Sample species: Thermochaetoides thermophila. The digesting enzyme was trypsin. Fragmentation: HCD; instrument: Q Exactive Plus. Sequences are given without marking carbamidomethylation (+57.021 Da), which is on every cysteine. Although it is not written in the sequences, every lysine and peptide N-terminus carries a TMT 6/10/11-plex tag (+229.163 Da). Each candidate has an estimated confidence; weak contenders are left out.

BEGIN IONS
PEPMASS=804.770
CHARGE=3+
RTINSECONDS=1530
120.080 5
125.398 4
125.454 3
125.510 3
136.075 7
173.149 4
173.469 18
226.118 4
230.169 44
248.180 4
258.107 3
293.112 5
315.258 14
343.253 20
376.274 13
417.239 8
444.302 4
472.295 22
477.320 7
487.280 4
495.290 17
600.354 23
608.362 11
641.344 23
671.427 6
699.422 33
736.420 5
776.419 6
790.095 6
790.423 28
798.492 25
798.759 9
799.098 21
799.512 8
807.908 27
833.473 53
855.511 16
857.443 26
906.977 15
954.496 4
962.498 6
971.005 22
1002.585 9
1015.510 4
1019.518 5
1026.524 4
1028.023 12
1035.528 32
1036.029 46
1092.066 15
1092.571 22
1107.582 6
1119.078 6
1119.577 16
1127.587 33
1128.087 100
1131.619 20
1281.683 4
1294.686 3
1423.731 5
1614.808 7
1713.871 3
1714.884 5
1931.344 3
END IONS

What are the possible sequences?
LEQVVGFEYERPQMTK - 99%

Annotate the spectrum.
376.274	y1+ +K
477.320	y2+ +T
608.362	y3+ +M
736.420	y4+ +Q
833.473	y5+ +P
417.239	y5++
495.290	y6++ +R
1281.683	y8+ +YE
641.344	y8++
1614.808	y11+ +GFE
807.908	y11++
1713.871	y12+ +V
857.443	y12++
906.977	y13++ +V
971.005	y14++ +Q
1035.528	y15++ +E
343.253	b1+ +L
472.295	b2+ +E
600.354	b3+ +Q
699.422	b4+ +V
798.492	b5+ +V
855.511	b6+ +G
1002.585	b7+ +F
1131.619	b8+ +E
1294.686	b9+ +Y
1423.731	b10+ +E
790.423	b11++ +R
962.498	y14-NH3++
1026.524	y15-H2O++
315.258	a1+
444.302	a2+
671.427	a4+
798.759	precursor-H2O+++
799.098	precursor-NH3+++
226.118	internal PQ
258.107	internal EQ
293.112	internal EY
120.080	Imm-F
136.075	Imm-Y
230.169	cleaved tag
1036.029	y15++ iso1
1714.884	y12+ iso1

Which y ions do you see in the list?
y1, y2, y3, y4, y5, y6, y8, y11, y12, y13, y14 and y15.

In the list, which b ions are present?
b1, b2, b3, b4, b5, b6, b7, b8, b9, b10 and b11.